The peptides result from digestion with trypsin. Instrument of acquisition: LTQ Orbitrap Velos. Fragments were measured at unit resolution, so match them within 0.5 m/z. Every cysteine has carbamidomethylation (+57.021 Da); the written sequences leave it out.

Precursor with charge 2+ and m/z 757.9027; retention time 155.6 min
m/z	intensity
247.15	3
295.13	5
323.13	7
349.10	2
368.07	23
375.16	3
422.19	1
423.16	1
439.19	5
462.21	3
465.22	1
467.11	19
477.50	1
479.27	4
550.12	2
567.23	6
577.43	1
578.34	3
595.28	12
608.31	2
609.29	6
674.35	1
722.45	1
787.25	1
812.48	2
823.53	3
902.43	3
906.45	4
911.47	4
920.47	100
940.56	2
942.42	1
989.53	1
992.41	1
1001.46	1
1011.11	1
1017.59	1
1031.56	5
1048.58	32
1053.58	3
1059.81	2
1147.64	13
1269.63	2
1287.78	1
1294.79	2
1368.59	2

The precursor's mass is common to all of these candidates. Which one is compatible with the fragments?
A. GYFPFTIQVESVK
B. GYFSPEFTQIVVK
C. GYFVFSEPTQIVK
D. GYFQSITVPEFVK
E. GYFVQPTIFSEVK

Answer: E

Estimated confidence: 99%
Peak assignments: 368.07 (b(3)), 375.16 (y(3)), 439.19 (a(4)), 462.21 (y(4)), 467.11 (b(4)), 567.23 (a(5)), 578.34 (b(5)-NH3), 595.28 (b(5)), 609.29 (y(5)), 823.53 (y(7)), 902.43 (y(8)-H2O), 906.45 (b(8)), 920.47 (y(8)), 1031.56 (y(9)-NH3), 1048.58 (y(9)), 1053.58 (b(9)), 1147.64 (y(10)), 1269.63 (b(11)), 1368.59 (b(12))